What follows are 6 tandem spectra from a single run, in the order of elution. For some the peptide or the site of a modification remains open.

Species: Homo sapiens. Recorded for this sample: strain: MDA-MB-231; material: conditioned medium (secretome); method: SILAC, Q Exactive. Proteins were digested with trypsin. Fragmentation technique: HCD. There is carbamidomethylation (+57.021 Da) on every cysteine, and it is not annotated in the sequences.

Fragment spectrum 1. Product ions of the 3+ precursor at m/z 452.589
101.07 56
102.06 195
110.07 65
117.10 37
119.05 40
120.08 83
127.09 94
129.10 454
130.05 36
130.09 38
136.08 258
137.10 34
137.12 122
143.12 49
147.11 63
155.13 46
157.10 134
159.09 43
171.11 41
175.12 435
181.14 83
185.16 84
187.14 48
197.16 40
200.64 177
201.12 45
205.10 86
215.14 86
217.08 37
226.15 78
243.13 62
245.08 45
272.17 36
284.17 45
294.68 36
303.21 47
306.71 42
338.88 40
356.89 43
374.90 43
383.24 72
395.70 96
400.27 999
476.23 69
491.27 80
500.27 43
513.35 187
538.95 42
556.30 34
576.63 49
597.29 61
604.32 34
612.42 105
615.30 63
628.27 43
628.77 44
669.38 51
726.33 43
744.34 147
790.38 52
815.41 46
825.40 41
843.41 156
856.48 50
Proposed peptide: KLEEN[Deamidated]EVIPKR [99%]
Formula: C59H102N16O20
Cleavages seen: 7 of 10
Neutral mass: 1354.745 Da
Residues whose order the peaks leave open: K1-E4
Peak labels: 102.06 = imm E | 175.12 = y1 | 200.64 = y3^2+ | 215.14 = LE-CO internal | 217.08 = EN[Deamidated]-CO internal | 226.15 = PK internal | 243.13 = LE internal | 245.08 = EN[Deamidated] internal | 303.21 = y2 | 306.71 = y5^2+ | 383.24 = y3-NH3 | 400.27 = y3 | 500.27 = b4 | 513.35 = y4 | 597.29 = b5-H2O | 612.42 = y5 | 615.30 = b5 | 726.33 = b6-H2O | 744.34 = b6 | 815.41 = a7 | 825.40 = b7-H2O | 843.41 = b7 | 856.48 = y7

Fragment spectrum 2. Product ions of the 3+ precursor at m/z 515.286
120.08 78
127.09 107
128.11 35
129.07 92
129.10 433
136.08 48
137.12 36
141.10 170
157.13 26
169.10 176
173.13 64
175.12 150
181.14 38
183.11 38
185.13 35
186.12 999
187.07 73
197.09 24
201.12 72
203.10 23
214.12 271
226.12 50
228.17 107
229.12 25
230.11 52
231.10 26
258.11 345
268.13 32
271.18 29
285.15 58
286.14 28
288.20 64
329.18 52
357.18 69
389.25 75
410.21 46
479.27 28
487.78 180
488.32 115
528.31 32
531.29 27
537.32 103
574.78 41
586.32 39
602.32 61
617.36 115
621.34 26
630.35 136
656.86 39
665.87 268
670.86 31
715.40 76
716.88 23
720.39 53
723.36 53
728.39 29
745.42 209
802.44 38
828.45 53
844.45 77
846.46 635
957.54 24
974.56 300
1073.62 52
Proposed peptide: NVAGEVKTQEVTLR [99%]
Formula: C65H114N20O23
Cleavages seen: 12 of 13
Neutral mass: 1542.836 Da
Residues whose order the peaks leave open: G4-E5
Peak labels: 129.07 = AG internal | 173.13 = VT-CO internal | 175.12 = y1 | 183.11 = VT-H2O internal | 186.12 = a2 | 187.07 = GE internal | 197.09 = b2-NH3 | 201.12 = VT internal | 214.12 = b2 | 228.17 = VK internal | 229.12 = EV internal | 230.11 = TQ internal | 258.11 = QE internal | 268.13 = b3-NH3 | 271.18 = y2-NH3 | 285.15 = b3 | 286.14 = GEV internal | 288.20 = y2 | 357.18 = QEV internal | 389.25 = y3 | 479.27 = y8-NH3^2+ | 487.78 = y8^2+ | 488.32 = y4 | 528.31 = y9-H2O^2+ | 537.32 = y9^2+ | 617.36 = y5 | 621.34 = y11-H2O^2+ | 630.35 = y11^2+ | 656.86 = y12-H2O^2+ | 665.87 = y12^2+ | 715.40 = y13^2+ | 728.39 = y6-NH3 | 745.42 = y6 | 828.45 = y7-H2O | 846.46 = y7 | 957.54 = y8-NH3 | 974.56 = y8 | 1073.62 = y9

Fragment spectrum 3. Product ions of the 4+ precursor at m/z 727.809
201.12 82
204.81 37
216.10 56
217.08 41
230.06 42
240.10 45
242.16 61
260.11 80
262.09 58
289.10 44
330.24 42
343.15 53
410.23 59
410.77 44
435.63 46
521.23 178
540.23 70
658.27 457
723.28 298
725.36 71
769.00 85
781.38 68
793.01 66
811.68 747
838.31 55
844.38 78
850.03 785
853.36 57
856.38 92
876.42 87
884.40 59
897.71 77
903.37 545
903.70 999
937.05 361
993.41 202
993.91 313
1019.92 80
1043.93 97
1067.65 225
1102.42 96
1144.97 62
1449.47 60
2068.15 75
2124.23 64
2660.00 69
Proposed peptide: VTCDGAYRPVCAQDGRTYDSDCWR [90%]
Formula: C119H178N38O42S3
Cleavages seen: 10 of 23
Neutral mass: 2907.207 Da
Residues whose order the peaks leave open: C3-D4, G5-A6, Y7-R8, P9-D14, G15-R16, T17-Y18, S20-D21, C22-R24
Peak labels: 201.12 = b2 | 260.11 = VC internal | 262.09 = TC internal | 343.15 = b3-H2O | 521.23 = y3 | 658.27 = y10^2+ | 723.28 = y5 | 769.00 = y18^3+ | 811.68 = y20^3+ | 838.31 = y6 | 903.37 = y22^3+ | 903.70 = y22^3+ isotope | 937.05 = y23^3+ | 993.41 = y16^2+ | 993.91 = y16^2+ isotope | 1102.42 = y8

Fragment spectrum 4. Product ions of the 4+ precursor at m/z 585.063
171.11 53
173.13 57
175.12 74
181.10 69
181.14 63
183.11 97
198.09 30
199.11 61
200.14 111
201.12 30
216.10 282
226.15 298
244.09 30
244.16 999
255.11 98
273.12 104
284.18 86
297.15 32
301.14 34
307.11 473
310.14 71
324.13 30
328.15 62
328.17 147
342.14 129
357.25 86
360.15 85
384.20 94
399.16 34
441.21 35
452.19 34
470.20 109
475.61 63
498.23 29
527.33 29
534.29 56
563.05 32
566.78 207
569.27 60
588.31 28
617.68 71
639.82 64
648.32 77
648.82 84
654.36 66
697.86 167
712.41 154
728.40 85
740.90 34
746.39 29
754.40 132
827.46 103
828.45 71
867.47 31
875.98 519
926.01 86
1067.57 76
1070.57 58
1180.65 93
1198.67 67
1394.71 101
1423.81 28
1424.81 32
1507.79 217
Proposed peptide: AGSGSQVPTEPKKLEENEVIPK [99%]
Formula: C101H169N27O36
Cleavages seen: 11 of 21
Neutral mass: 2336.223 Da
Residues whose order the peaks leave open: A1-S3, Q6-V7, T9-E10, P11-K12, L14-E15, E16-V19, P21-K22
Peak labels: 171.11 = PT-CO internal | 181.10 = PT-H2O internal | 198.09 = b3-H2O | 199.11 = PT internal | 216.10 = b3 | 226.15 = y2-H2O | 244.09 = EN internal | 244.16 = y2 | 255.11 = b4-H2O | 273.12 = b4 | 310.14 = PTE-H2O internal | 328.15 = PTE internal | 342.14 = b5-H2O | 357.25 = y3 | 360.15 = b5 | 470.20 = b6-H2O | 569.27 = b7-H2O | 712.41 = y12^2+ | 746.39 = b15-H2O^2+ | 827.46 = y14^2+ | 828.45 = y7 | 867.47 = y15-NH3^2+ | 875.98 = y15^2+ | 1070.57 = y9 | 1180.65 = y10-H2O | 1198.67 = y10 | 1423.81 = y12 | 1424.81 = y12 isotope

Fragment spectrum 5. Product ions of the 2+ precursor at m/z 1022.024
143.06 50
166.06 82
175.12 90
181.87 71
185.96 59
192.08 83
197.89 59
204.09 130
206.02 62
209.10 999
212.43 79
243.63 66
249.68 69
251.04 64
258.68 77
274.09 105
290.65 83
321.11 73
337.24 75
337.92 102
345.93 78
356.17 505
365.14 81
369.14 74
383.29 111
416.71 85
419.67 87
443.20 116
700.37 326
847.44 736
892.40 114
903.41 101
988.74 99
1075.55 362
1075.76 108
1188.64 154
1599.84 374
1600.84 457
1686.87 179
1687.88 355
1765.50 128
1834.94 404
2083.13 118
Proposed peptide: AHFSPSNIILDFPAAGSAAR at M+1 [65%]; alternatively AHFSPSN[Deamidated]IILDFPAAGSAAR [25%]
The extra dalton could be deamidation or an isotope peak.
Neutral mass: 2042.033 Da (M+1 peak)
Peak labels (best match): 175.12 = y1 | 209.10 = b2 | 356.17 = b3 | 443.20 = b4 | 700.37 = y8 | 847.44 = y9 | 1075.55 = y11 | 1188.64 = y12 | 1599.84 = y16 | 1600.84 = y16 isotope | 1686.87 = y17 | 1687.88 = y17 isotope

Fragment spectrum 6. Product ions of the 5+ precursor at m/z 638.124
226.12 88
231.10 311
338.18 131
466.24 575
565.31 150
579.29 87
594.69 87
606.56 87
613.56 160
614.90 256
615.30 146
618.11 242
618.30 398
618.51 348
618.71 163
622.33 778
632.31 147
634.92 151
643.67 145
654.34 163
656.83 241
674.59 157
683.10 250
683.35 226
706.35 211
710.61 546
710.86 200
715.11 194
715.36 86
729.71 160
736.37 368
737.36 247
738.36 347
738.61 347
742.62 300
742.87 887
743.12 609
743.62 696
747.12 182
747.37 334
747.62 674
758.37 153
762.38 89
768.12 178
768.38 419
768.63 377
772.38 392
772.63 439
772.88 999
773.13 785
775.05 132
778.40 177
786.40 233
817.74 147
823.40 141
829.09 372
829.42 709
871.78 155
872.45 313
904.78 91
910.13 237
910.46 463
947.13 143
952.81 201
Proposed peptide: VTEENKELANELRRPPLCYHNGVQYR at M+1 [90%]
Formula: C137H217N43O43S
Cleavages seen: 10 of 25
Neutral mass: 3185.584 Da (M+1 peak)
Residues whose order the peaks leave open: T2-E3, E4-N5, E7-E11, L12-H20, Y25-R26
Peak labels: 338.18 = y2 | 466.24 = y3 | 565.31 = y4 | 618.11 = y25^5+ | 618.30 = y25^5+ isotope | 618.51 = y25^5+ 2nd isotope | 618.71 = y25^5+ 3rd isotope | 622.33 = y5 | 643.67 = y15^3+ | 736.37 = y6 | 829.09 = y20^3+ | 829.42 = y20^3+ isotope | 871.78 = y21^3+ | 952.81 = y23^3+